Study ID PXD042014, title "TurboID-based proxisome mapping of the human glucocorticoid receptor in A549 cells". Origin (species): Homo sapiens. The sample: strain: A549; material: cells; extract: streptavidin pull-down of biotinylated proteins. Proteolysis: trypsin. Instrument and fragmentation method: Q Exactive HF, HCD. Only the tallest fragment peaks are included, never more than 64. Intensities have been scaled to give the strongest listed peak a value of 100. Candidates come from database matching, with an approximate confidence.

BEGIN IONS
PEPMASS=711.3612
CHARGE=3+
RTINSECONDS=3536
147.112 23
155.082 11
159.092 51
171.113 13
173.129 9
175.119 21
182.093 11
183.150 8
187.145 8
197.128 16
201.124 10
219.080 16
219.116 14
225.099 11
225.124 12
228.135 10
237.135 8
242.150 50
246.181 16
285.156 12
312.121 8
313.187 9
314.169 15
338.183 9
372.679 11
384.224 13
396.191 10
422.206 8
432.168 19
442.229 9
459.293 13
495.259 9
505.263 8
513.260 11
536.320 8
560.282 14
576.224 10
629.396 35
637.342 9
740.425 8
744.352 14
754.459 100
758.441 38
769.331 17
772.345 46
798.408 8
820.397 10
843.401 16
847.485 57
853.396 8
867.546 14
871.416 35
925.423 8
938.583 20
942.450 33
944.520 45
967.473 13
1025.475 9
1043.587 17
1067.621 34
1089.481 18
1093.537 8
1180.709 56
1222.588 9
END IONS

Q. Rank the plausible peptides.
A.
#1 YMHSGPVVAM[+15.9949]VWEGLNVVK - 99%

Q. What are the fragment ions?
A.
ion	m/z
y1	147.11
imm. W	159.09
y3^2	173.13
y2	246.18
int(GLN)	285.16
int(NVV)	313.19
int(GLNV)	384.22
b3	432.17
y4	459.29
b5	576.22
y6	629.40
y7-18	740.43
a7	744.35
y7	758.44
b7	772.35
b8-18	853.40
b8	871.42
b9	942.45
y8	944.52
y9	1043.59
b10	1089.48

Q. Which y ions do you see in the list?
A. y1, y2, y3, y4, y6, y7, y8 and y9.

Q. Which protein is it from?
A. Nucleoside diphosphate kinase A (NME1, P15531), residues 67 to 85 (shared; other genes: 1).

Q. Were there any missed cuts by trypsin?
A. No site was missed.